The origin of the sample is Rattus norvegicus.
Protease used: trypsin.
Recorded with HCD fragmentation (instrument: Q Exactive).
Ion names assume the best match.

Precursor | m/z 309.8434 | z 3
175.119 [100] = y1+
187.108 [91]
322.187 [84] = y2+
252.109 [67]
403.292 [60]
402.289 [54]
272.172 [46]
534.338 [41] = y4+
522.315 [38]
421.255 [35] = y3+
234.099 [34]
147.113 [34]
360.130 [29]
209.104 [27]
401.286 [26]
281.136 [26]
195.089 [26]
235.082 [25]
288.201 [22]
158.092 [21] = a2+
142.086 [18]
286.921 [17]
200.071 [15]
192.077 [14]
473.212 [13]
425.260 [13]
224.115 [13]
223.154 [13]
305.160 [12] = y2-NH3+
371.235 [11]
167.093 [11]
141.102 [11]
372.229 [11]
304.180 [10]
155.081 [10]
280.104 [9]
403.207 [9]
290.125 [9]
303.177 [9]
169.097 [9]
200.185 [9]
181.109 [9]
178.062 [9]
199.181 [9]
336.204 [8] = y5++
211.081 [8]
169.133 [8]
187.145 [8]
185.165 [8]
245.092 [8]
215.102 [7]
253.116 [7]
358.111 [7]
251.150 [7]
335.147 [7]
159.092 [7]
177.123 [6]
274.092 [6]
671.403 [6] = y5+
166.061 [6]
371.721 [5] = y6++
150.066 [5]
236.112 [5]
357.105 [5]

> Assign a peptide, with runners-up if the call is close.
NAAHIVFR
Confidence: 99%

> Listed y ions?
y1, y2, y3, y4, y5 and y6.

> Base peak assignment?
m/z 175.119 represents y1+, namely the last residue (R), charge 1+.

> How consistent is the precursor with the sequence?
Since the calculated m/z is 309.8435, the error works out to -0.3 ppm.

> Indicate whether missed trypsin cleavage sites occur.
The peptide contains none.